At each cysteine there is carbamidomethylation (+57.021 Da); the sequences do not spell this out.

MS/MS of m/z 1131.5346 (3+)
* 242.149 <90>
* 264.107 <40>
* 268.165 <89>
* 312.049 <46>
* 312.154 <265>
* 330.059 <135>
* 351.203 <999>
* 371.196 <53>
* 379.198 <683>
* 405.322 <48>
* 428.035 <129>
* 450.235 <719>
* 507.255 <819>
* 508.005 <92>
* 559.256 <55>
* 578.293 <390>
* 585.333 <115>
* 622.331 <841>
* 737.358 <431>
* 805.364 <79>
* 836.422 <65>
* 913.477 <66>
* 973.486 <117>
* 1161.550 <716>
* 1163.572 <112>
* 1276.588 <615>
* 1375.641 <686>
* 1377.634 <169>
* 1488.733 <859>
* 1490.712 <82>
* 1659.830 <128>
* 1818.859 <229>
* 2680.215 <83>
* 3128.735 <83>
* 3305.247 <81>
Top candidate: EPGLAGAIFDEPDVYCGIIVDGMHVDYANVR (strong)
Modified residues: only the fixed ones | Chemical formula: C150H226N38O48S2 | Mass error: -1.0 ppm | Backbone bonds with an ion: 8 of 30 | Observed mass: 3391.582 Da
Peak labels: 622.331: y5, 737.358: y6, 836.422: y7, 973.486: y8, 1161.550: y10, 1375.641: y12, 1488.733: y13, 1818.859: y16, 379.198: b4-H2O, 450.235: b5-H2O, 507.255: b6-H2O, 578.293: b7-H2O, 242.149: int(GLA), 268.165: int(PGL), 312.154: int(PDV)

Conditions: Protease: trypsin.